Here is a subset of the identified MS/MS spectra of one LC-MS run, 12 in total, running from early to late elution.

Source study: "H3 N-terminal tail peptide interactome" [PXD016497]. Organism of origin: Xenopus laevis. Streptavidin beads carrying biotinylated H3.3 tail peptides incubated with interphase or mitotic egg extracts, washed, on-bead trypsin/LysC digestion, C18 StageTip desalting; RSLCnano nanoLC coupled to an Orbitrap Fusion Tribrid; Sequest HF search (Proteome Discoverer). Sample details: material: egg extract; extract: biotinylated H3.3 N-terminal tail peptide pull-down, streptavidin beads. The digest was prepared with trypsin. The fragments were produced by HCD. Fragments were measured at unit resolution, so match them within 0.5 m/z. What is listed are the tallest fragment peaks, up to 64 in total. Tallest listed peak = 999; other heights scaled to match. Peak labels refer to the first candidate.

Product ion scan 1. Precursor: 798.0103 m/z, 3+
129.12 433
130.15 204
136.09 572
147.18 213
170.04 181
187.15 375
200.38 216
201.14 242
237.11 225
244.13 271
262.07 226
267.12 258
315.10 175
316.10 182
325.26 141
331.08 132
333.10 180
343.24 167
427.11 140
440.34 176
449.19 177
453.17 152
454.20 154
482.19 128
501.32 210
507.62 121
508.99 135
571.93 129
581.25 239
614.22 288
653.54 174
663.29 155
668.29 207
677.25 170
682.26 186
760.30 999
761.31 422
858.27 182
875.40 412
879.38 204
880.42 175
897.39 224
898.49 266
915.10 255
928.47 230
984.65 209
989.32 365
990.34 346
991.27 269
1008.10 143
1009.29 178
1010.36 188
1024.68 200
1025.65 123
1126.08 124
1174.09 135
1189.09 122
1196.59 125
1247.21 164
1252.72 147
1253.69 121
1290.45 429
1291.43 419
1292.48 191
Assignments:
ion	m/z
y1-H2O	129.12
Imm-Y	136.09
y1	147.18
y2-H2O	244.13
y2	262.07
b2	267.12
y3-H2O	315.10
y3-NH3	316.10
y3	333.10
b7 2+	449.19
b3	453.17
b4	581.25
y6	663.29
b5	682.26
y7	760.30
y7 M+1	761.31
y8-NH3	858.27
y8	875.40
b7-H2O	879.38
b7	897.39
y9	989.32
b10	1290.45
b10 M+1	1291.43
Possible peptides:
* HEWQTNTYDDINDPCNLADK [confident, 99%]
Chemical formula: C101H146N28O38S
Monoisotopic mass: 2391.0074 Da
From protein: Cofilin-1-B (cfl1-b, P45593)
Residues: 133-152
Taxon: Xenopus laevis
Observed mass: 2391.009 Da

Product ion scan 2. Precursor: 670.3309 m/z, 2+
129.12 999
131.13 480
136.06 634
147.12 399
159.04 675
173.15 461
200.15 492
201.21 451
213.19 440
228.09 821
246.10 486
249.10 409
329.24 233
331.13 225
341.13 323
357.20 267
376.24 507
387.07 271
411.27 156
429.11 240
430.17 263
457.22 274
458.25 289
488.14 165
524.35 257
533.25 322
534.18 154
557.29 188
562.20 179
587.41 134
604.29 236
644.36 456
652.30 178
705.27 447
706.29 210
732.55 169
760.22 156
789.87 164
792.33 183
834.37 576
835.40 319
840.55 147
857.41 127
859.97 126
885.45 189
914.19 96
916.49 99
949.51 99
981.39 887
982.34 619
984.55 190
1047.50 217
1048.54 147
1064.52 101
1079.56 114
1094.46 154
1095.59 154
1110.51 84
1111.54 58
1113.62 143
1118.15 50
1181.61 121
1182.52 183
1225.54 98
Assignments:
ion	m/z
y1-H2O	129.12
a2	131.13
y1	147.12
y2-H2O	200.15
b3-H2O	228.09
b3	246.10
y3-H2O	329.24
a4	331.13
b4-H2O	341.13
b5-H2O	488.14
y4	533.25
y4 M+1	534.18
y5	604.29
y6	705.27
y6 M+1	706.29
y7	834.37
y7 M+1	835.40
y8	981.39
y8 M+1	982.34
y9	1094.46
y10	1181.61
Possible peptides:
* SASLFETAWEAK [confident, 99%]
Chemical formula: C61H90N14O20
Monoisotopic mass: 1338.6456 Da
From protein: Kinetochore-associated protein 1 isoform X1 (kntc1.L, A0A1L8I190)
Residues: 776-787
Taxon: Xenopus laevis
Observed mass: 1338.647 Da

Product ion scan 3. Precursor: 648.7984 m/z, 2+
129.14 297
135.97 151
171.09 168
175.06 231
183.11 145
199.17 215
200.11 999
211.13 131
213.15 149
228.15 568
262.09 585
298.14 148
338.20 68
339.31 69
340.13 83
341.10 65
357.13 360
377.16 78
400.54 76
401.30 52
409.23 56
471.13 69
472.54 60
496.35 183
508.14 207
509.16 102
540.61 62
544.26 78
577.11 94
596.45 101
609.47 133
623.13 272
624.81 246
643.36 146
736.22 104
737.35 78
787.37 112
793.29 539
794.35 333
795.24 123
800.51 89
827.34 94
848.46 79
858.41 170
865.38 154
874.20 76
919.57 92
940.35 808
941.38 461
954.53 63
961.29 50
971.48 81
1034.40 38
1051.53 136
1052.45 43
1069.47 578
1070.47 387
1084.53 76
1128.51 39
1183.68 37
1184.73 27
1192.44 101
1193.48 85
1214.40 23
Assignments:
ion	m/z
y1	175.06
a2	200.11
b2-NH3	211.13
b2	228.15
y2	262.09
b3-NH3	340.13
b3	357.13
y3	377.16
y8 2+	471.13
y4	508.14
b5-NH3	544.26
y5	623.13
y6	736.22
y7	793.29
y7 M+1	794.35
y8	940.35
y8 M+1	941.38
y9	1069.47
y9 M+1	1070.47
Possible peptides:
* NLEFGIDMDSR [confident, 99%]
Chemical formula: C54H85N15O20S
Monoisotopic mass: 1295.5816 Da
Observed mass: 1295.582 Da

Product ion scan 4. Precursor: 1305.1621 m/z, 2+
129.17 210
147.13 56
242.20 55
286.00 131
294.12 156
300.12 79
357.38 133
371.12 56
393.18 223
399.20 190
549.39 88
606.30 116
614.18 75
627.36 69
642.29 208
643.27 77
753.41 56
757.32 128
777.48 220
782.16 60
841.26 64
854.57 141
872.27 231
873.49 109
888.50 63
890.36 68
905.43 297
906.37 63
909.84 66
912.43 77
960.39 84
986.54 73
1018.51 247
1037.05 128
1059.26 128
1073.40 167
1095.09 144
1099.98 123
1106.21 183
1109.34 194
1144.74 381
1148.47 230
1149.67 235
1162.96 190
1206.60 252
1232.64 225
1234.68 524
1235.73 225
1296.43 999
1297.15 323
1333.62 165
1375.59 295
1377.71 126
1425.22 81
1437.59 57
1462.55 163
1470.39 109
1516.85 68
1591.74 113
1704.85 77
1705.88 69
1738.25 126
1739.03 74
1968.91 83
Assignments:
ion	m/z
a2 or y1-H2O	129.17
y1	147.13
b3	286.00
y2	294.12
a4	371.12
y3	393.18
b4	399.20
y5	549.39
y6	606.30
a6	614.18
b6	642.29
b6 M+1	643.27
b7	757.32
y8	777.48
b8	872.27
y10-NH3	888.50
y10	905.43
y10 M+1	906.37
y11	1018.51
y21 2+	1106.21
b10	1148.47
y13	1234.68
y13 M+1	1235.73
precursor-H2O 2+	1296.43
y14	1333.62
b12	1375.59
b13	1462.55
b14	1591.74
b15	1704.85
b15 M+1	1705.88
Possible peptides:
* VGELKDDDFEKVSELGAGNGGVVFK [confident, 99%]
Chemical formula: C115H181N29O40
Monoisotopic mass: 2608.3021 Da
Observed mass: 2608.310 Da

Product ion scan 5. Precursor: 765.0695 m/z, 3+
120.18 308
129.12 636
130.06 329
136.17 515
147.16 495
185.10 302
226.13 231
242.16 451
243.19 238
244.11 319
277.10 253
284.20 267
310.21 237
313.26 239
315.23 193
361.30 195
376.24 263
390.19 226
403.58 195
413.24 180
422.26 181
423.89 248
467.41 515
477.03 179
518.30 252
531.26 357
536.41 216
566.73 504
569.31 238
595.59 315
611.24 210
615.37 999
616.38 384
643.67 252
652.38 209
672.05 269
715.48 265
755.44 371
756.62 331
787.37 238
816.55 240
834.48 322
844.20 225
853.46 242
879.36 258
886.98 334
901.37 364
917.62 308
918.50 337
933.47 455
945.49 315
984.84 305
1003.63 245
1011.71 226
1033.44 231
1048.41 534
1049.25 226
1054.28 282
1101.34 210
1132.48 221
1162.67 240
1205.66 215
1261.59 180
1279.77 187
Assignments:
ion	m/z
Imm-F	120.18
a2	242.16
b6 2+	361.30
b8 2+	467.41
y4	518.30
b9 2+	531.26
b10 2+	566.73
y5	615.37
y5 M+1	616.38
y7	787.37
b7	834.48
y8	901.37
b8	933.47
y18-H2O 2+	1003.63
y9	1048.41
y9 M+1	1049.25
b10	1132.48
Possible peptides:
* LREQPPLVQAIFNGDPDEVR [confident, 99%]
Chemical formula: C101H161N29O32
Monoisotopic mass: 2292.1862 Da
From protein: Serine/threonine-protein phosphatase 6 regulatory ankyrin repeat subunit A (XELAEV_18033098mg, A0A974HDP5)
Residues: 6-25
Taxon: Xenopus laevis
Observed mass: 2292.187 Da

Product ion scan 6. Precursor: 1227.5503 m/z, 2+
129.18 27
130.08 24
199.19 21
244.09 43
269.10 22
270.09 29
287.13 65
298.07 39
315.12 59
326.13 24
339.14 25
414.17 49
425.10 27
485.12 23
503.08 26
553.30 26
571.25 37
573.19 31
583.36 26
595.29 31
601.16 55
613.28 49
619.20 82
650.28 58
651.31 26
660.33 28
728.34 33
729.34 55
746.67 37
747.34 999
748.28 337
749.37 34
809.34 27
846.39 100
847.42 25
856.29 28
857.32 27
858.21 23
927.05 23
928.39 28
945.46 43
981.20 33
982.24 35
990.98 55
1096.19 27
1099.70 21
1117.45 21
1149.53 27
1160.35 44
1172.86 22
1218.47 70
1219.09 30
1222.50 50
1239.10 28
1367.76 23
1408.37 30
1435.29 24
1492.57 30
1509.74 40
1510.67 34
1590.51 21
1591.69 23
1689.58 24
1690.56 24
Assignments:
ion	m/z
a2	287.13
b2-NH3	298.07
b2	315.12
b3	414.17
y5	553.30
b5-NH3	613.28
y6	650.28
y6 M+1	651.31
y12 2+	660.33
b6-NH3	728.34
y7-H2O	729.34
y7	747.34
y7 M+1	748.28
y8	846.39
y8 M+1	847.42
b7-H2O	856.29
b10-H2O	1117.45
precursor-H2O 2+	1218.47
y14	1509.74
y14 M+1	1510.67
b14-H2O	1590.51
b14-NH3	1591.69
b15-H2O	1689.58
Possible peptides:
* QWVDTDEASCENMVVPPGSYVK [fairly confident, 90%]
Chemical formula: C106H160N26O37S2
Monoisotopic mass: 2453.0879 Da
Observed mass: 2453.086 Da

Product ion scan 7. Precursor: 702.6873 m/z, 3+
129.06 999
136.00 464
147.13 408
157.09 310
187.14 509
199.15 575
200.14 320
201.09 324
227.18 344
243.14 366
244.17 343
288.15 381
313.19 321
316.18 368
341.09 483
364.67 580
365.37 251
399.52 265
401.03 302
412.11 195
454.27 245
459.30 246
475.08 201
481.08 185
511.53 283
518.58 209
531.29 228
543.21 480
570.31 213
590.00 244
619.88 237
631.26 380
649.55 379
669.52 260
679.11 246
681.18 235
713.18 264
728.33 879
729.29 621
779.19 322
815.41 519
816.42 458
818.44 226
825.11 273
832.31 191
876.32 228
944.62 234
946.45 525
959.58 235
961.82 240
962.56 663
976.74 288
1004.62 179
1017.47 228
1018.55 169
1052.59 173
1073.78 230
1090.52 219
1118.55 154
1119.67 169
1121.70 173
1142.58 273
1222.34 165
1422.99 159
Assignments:
ion	m/z
a2 or y1-H2O	129.06
y1	147.13
b2	157.09
b3	288.15
y7 2+	316.18
b4	401.03
y5	459.30
y7	631.26
y14 2+ or b13-H2O 2+	681.18
y8	728.33
y9	815.41
y10	946.45
y11	1017.47
y11 M+1	1018.55
y12	1118.55
b11-H2O	1142.58
Possible peptides:
* GVMLSEEELTAMSPTAAAVAK [confident, 99%]
Chemical formula: C89H152N22O32S2
Monoisotopic mass: 2105.0384 Da
Observed mass: 2105.040 Da

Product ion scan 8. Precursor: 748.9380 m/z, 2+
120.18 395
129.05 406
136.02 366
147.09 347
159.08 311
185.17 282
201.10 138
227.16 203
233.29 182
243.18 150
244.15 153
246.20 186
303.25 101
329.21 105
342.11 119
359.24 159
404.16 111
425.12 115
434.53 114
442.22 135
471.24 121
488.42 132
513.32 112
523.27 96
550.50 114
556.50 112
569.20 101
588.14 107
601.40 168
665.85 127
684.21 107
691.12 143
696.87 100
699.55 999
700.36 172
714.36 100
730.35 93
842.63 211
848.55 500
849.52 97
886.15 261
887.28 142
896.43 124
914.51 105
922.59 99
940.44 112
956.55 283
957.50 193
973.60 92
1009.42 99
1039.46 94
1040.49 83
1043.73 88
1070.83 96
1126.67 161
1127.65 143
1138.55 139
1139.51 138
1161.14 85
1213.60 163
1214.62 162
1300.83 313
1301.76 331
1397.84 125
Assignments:
ion	m/z
y1-H2O	129.05
y1	147.09
y2	246.20
y3	359.24
y4-NH3	471.24
y4	488.42
a6	513.32
b6-H2O	523.27
y5	601.40
y13 2+	699.55
y6	714.36
y7	842.63
b9	896.43
y8	956.55
y8 M+1	957.50
b10	1009.42
y10	1126.67
y10 M+1	1127.65
b11	1138.55
y11	1213.60
y12	1300.83
y13	1397.84
Possible peptides:
* VPSSGINQILELVK [confident, 99%]
Chemical formula: C67H117N17O21
Monoisotopic mass: 1495.8610 Da
Observed mass: 1495.861 Da

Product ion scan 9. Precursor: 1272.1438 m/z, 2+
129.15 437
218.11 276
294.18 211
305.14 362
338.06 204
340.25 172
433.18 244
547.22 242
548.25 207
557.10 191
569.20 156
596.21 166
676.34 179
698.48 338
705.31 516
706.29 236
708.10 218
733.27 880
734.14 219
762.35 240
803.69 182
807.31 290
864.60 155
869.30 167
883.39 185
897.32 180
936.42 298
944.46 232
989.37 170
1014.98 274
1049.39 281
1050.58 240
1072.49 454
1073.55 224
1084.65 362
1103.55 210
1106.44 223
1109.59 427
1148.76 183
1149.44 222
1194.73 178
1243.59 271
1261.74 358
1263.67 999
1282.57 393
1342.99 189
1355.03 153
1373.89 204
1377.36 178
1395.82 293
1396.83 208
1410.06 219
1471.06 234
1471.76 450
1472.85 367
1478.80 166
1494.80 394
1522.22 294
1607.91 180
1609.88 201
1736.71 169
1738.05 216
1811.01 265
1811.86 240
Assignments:
ion	m/z
y1-H2O	129.15
y2	218.11
y3	305.14
b3	338.06
y5	433.18
y6	547.22
b5	596.21
y7	676.34
b12 2+	698.48
a6	705.31
b6	733.27
b6 M+1	734.14
y8	807.31
y9	936.42
b8	944.46
y10	1049.39
b9	1072.49
b9 M+1	1073.55
b19 2+	1084.65
y20 2+	1103.55
y12-H2O	1243.59
y12	1261.74
b11	1282.57
b12	1395.82
b12 M+1	1396.83
y14	1471.76
y14 M+1	1472.85
b13	1494.80
b14	1607.91
y17	1811.01
y17 M+1	1811.86
Possible peptides:
* [Gln->pyro-Glu]-QLIEEHPNQPLLVLEMENGASAK [confident, 99%]
Chemical formula: C111H179N29O37S
Monoisotopic mass: 2542.2737 Da
Observed mass: 2542.273 Da

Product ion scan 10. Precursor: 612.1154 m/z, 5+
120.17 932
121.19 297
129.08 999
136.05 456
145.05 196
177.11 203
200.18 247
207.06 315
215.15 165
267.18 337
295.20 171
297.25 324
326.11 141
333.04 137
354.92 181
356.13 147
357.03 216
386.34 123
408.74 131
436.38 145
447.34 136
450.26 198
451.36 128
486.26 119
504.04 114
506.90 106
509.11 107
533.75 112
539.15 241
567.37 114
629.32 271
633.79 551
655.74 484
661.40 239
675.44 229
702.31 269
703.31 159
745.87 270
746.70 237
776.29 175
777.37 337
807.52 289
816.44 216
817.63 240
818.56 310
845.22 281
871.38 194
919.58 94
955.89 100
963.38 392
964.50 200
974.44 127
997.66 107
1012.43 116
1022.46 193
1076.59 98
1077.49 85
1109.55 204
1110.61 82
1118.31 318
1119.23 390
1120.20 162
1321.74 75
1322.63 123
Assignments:
ion	m/z
Imm-F	120.17
y1-H2O	129.08
b2	145.05
y6 2+	408.74
y3	450.26
y10 2+ or b18 3+	661.40
y5	702.31
y5 M+1	703.31
y18 3+	745.87
y6	816.44
b9	919.58
y15 2+	955.89
y7	963.38
y7 M+1	964.50
y16 2+	1012.43
y8	1076.59
y8 M+1	1077.49
y18 2+	1118.31
y10	1321.74
Possible peptides:
* SGFFSPAKPDLFKDVVNMLFNHDRFK [confident, 99%]
Chemical formula: C143H210N36O37S
Monoisotopic mass: 3055.5378 Da
Observed mass: 3055.541 Da

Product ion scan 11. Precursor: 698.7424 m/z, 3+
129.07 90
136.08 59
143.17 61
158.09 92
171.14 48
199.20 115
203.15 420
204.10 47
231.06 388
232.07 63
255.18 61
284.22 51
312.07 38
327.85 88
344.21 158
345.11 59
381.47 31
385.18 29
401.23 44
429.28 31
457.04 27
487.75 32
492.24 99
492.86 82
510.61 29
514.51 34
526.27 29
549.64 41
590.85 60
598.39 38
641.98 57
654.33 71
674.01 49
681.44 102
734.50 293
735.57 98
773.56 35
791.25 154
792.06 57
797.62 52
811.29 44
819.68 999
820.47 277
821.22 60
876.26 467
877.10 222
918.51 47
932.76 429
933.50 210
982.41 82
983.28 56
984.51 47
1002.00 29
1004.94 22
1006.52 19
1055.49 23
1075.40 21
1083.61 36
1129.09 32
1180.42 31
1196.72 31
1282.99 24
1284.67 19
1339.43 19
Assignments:
ion	m/z
y1-NH3	158.09
a2	203.15
b2	231.06
y2-NH3	255.18
y5 2+	327.85
b3	344.21
y3	385.18
a4	429.28
y8 2+	492.24
y11 2+	641.98
y13 2+	734.50
y14 2+	791.25
y15 2+	819.68
y16 2+	876.26
y17 2+	932.76
y18 2+	982.41
Possible peptides:
* MVLIGIANALDLTDRILPR [confident, 99%]
Chemical formula: C93H164N26O26S
Monoisotopic mass: 2093.2031 Da
Observed mass: 2093.205 Da

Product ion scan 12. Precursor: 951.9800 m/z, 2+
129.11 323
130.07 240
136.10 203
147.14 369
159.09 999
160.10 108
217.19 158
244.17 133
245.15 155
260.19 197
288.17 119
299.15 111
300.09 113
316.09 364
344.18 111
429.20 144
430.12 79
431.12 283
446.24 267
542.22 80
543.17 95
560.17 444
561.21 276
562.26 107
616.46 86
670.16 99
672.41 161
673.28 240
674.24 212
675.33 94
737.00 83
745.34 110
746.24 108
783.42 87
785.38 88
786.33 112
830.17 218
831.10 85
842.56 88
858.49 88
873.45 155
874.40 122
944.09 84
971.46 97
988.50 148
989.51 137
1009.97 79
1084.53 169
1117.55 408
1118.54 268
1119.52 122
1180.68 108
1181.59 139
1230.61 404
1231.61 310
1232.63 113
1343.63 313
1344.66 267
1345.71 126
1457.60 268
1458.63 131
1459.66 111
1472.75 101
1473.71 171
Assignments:
ion	m/z
y1-H2O	129.11
y1	147.14
Imm-W	159.09
a2	217.19
b2	245.15
y2	260.19
y3-NH3	429.20
b3	431.12
y3	446.24
b4-H2O	542.22
y4-H2O or b4-NH3	543.17
b4	560.17
y11 2+	672.41
b5	673.28
y12 2+	737.00
y6	745.34
b6	786.33
y13 2+	830.17
y7	873.45
y8-NH3	971.46
y8	988.50
y9	1117.55
y9 M+1	1118.54
y10	1230.61
y10 M+1	1231.61
y11	1343.63
y11 M+1	1344.66
b12	1457.60
b12 M+1	1458.63
y12	1472.75
Possible peptides:
* DEWELLEDKALDWIK [confident, 99%]
Chemical formula: C88H131N19O28
Monoisotopic mass: 1901.9411 Da
From protein: MGC83495 protein (vwa5a.2.L, Q6IND5)
Residues: 818-832
Taxon: Xenopus laevis
Observed mass: 1901.945 Da